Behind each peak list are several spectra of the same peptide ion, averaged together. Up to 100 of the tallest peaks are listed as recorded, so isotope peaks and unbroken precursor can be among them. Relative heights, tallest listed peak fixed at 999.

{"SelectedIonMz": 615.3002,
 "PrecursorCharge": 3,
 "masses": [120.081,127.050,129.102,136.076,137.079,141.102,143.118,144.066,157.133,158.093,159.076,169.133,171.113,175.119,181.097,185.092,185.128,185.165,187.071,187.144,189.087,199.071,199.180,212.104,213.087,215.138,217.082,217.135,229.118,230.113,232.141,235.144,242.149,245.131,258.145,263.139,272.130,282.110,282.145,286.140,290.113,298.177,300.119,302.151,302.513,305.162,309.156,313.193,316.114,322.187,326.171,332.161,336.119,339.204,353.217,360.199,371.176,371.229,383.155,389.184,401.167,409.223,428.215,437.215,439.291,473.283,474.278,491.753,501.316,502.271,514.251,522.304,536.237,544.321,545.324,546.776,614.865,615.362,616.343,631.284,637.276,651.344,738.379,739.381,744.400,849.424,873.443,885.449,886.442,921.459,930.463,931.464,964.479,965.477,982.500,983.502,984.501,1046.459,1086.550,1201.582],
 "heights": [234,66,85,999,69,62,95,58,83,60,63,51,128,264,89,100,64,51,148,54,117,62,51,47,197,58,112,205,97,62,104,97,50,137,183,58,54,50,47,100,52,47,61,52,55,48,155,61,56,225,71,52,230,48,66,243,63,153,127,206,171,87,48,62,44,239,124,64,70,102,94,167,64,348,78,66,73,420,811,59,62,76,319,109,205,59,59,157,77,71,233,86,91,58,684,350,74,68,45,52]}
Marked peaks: 120.081 imm. F; 136.076 imm. Y; 137.079 imm. Y iso1; 158.093 y1-NH3; 175.119 y1; 298.177 int(VTP); 305.162 y2-NH3; 322.187 y2; 332.161 int(PFS); 336.119 b3; 409.223 y3; 428.215 int(TPTQ); 491.753 y8 2+; 522.304 y4; 536.237 b5; 546.776 y9-H2O 2+; 651.344 y5; 738.379 y6; 739.381 y6 iso1; 885.449 y7; 886.442 y7 iso1; 964.479 y8-H2O; 965.477 y8-H2O iso1; 982.500 y8; 983.502 y8 iso1; 984.501 y8 iso2
Ranked matches:
#1 GDYVTPTQPFSELSFR (99%)
Modified residues: none; Elemental formula: C84H122N20O27; Cleavages seen: 10 of 15; Source protein: Quinoprotein glucose dehydrogenase (gcd, P15877); Residues the ladder does not order: G1-Y3, V4-T5, P6-Q8

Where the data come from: Source species: Escherichia coli. Fragment ions were generated by HCD.